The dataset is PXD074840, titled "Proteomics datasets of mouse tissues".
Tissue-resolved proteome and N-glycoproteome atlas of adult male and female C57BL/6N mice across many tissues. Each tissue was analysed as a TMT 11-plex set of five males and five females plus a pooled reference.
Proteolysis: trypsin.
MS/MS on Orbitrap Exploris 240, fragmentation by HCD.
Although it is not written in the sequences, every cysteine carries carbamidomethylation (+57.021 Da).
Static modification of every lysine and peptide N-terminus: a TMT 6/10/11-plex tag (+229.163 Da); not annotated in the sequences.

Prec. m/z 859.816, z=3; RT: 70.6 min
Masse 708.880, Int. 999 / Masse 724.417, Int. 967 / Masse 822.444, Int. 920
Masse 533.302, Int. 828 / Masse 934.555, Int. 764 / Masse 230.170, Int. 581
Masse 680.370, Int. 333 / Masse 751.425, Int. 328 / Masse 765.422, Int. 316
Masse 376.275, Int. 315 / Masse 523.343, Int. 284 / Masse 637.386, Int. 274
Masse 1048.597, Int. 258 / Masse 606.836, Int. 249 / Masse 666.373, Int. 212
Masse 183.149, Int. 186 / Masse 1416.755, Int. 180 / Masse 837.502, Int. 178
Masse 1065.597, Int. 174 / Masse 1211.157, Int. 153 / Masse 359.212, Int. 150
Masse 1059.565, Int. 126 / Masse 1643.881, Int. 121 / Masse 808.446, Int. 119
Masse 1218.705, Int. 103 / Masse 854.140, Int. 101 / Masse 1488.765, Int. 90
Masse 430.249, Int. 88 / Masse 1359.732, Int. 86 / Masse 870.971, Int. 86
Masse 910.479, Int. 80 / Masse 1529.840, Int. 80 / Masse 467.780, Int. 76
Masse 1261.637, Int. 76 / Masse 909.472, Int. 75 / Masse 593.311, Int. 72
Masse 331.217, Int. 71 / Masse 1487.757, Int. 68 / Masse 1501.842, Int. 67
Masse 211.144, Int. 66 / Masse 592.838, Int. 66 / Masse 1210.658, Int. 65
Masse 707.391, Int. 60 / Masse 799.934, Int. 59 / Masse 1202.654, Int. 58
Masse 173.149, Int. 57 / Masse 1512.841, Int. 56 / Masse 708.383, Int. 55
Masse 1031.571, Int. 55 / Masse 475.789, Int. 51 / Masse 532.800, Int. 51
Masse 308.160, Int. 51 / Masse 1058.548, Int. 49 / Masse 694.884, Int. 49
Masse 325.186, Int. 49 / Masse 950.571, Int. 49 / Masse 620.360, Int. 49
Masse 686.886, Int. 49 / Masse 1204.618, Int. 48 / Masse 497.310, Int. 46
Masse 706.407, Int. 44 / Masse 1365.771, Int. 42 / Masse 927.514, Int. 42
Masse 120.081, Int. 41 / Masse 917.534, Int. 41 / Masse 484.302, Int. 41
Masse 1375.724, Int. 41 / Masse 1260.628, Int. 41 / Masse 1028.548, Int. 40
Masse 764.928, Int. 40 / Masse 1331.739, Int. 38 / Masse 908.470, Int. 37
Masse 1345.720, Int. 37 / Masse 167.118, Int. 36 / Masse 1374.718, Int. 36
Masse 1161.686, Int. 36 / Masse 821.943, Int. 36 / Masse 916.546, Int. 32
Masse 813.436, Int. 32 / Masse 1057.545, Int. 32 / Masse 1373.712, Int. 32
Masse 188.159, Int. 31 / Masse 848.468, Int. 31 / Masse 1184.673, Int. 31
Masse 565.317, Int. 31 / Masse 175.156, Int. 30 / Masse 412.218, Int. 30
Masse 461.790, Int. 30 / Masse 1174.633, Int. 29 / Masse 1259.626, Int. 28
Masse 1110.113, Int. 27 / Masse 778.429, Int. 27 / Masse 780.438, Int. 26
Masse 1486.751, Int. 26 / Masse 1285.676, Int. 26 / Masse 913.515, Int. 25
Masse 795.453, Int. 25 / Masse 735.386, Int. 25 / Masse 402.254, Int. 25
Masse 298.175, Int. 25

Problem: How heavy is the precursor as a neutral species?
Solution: The expression (m/z − 1.00728) × 3 evaluates to 2576.426 Da.

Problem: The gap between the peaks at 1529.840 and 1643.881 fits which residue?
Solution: Delta = 114.041; match: asparagine (N) (residue mass 114.043).

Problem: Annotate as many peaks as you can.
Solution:
ion	m/z
y_1 +K	376.275
y_2 +F	523.343
y_3 +N	637.386
y_4 +S	724.417
y_5 +I	837.502
y_6 +P	934.555
y_6^2+	467.780
y_7 +N	1048.597
y_8 +I	1161.686
y_9 +G	1218.705
y_10 +F	1365.771
y_11 +F	1512.841
y_15^2+	1110.113
b_1 +E	359.212
b_2 +A	430.249
b_3 +Y	593.311
b_4 +K	950.571
b_4^2+	475.789
b_5 +D	1065.597
b_5^2+	533.302
b_6^2+ +F	606.836
b_7 +F	1359.732
b_7^2+	680.370
b_8 +G	1416.755
b_8^2+	708.880
b_9 +I	1529.840
b_9^2+	765.422
b_10 +N	1643.881
b_10^2+	822.444
b_11^2+ +P	870.971
b_12^2+ +I	927.514
y_3-17	620.360
y_4-18	706.407
y_4-17	707.391
y_6-18	916.546
y_6-17	917.534
y_7-17	1031.571
b_10-18^2+	813.436
a_1	331.217
a_2	402.254
a_3	565.317
a_7	1331.739
a_9	1501.842
prec-17^3+	854.140
PI-28 internal	183.149
PI internal	211.144
PIS internal	298.175
INP internal	325.186
NPIS internal	412.218
immonium F	120.081
cleaved tag	230.170

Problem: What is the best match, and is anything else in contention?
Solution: {"EAYKDFFGINPISNFK": "99%"}

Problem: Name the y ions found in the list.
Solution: y1, y2, y3, y4, y5, y6, y7, y8, y9, y10, y11 and y15.

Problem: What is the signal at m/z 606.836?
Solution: The signal at m/z 606.836 is annotated b_6^2+: the first 6 residues (EAYKDF), charge 2+.

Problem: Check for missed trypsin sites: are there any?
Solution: Yes: after K4 (1 in all).